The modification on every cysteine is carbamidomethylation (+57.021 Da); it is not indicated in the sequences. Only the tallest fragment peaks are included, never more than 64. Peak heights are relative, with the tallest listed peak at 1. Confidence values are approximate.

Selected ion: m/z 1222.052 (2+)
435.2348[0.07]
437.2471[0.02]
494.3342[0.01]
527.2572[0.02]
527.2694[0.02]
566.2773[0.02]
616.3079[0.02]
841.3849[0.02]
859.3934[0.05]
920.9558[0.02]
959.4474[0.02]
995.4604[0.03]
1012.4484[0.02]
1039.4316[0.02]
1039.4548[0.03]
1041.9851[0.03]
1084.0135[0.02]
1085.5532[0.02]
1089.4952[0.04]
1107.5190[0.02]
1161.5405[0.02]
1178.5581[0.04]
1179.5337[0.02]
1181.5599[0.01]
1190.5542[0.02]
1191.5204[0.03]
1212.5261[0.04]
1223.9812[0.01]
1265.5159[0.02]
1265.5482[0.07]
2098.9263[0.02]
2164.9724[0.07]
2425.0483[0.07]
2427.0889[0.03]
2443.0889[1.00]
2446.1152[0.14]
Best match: AAAMTVANETFAPEGGDM[Oxidation]DIRPY (confidence 0.90)
Mods: oxidation on M18
Elemental formula: C104H159N27O37S2
Calculated monoisotopic mass: 2442.0832 Da
Explained intensity: 70%
Bond coverage: 8 of 22
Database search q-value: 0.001
Source protein: Internal (Core) protein (A0A6M4B765)
Measured neutral mass: 2442.089 Da
Order taken from the database: A1-M4, T5-A7, N8-E9, T10-F11, P13-E14, G15-I20, P22-Y23
Explained peaks:
* 435.23 = y3
* 1039.45 = y9
* 1265.55 = y11
* 2098.93 = y19
* 616.31 = b7
* 859.39 = b9
* 1107.52 = b11
* 1178.56 = b12
* 2164.97 = b21
* 527.27 = b6-H2O
* 841.38 = b9-H2O
* 1089.50 = b11-H2O
* 1161.54 = b12-NH3
* 2443.09 = precursor

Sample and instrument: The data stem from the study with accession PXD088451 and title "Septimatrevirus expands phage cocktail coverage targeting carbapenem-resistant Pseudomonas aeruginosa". The digesting enzyme was trypsin. Which instrument? timsTOF HT.